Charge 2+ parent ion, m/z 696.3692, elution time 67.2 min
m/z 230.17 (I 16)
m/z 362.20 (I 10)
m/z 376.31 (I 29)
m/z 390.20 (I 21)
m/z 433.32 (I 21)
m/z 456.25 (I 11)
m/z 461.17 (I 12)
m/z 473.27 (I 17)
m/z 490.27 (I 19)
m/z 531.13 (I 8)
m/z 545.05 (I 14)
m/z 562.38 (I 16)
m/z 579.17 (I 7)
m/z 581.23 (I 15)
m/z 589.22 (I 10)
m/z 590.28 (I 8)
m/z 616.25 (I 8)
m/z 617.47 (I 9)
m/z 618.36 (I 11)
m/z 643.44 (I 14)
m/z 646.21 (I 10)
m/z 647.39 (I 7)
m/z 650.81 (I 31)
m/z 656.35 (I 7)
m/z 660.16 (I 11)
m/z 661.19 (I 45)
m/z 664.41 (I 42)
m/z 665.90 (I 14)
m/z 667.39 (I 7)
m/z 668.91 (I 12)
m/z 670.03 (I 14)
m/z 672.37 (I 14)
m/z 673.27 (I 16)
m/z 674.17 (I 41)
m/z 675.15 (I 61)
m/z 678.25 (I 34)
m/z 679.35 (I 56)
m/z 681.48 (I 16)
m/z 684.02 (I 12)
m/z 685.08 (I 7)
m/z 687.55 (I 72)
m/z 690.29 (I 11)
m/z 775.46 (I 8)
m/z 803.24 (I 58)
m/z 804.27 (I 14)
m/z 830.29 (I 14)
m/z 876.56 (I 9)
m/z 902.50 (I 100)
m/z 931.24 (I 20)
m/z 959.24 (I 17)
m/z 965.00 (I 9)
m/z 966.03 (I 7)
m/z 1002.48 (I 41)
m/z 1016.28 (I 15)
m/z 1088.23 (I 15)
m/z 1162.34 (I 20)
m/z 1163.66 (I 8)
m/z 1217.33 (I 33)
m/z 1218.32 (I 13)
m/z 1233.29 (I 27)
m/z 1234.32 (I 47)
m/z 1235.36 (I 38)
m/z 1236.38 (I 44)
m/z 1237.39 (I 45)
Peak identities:
y3+ +WER	490.27
y4+ +V	589.22
y6+ +QL	830.29
y7+ +T	931.24
y8+ +A	1002.48
b1+ +[TMT6plex]-C[Carbamidomethyl]	390.20
b2+ +A	461.17
b3+ +T	562.38
b4+ +Q	690.29
b5+ +L	803.24
b6+ +V	902.50
b8+ +WE	1217.33
b4-H2O+	672.37
b4-NH3+	673.27
a1+	362.20
a2+	433.32
a5+	775.46
parent-H2O++	687.55
b5+ isotope	804.27
b8+ isotope	1218.32
Best candidate: [TMT6plex]-C[Carbamidomethyl]ATQLVWER
Confidence: 0.99
Modifications: a TMT 6/10/11-plex tag on the N-terminus and carbamidomethylation on C1
Calculated monoisotopic mass: 1390.7230 Da
Error: +0.6 ppm
Explained intensity: 37%
Bonds covered: 7 of 8
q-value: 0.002
Species: Homo sapiens
Observed mass: 1390.724 Da
Order not shown by the fragments: W7-E8

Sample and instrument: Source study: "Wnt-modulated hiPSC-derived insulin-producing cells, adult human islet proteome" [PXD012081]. Species of origin: Homo sapiens. Recorded for this sample: run type: fraction series; material: hiPSC-derived pancreatic endocrine cells and adult pancreatic islets (mixed in TMT pool); extract: basic pH reversed-phase peptide fraction. Protein digestion was performed with trypsin. Data were collected with CID fragmentation on Orbitrap Fusion. The fragment scans are low resolution (about ±0.5 m/z).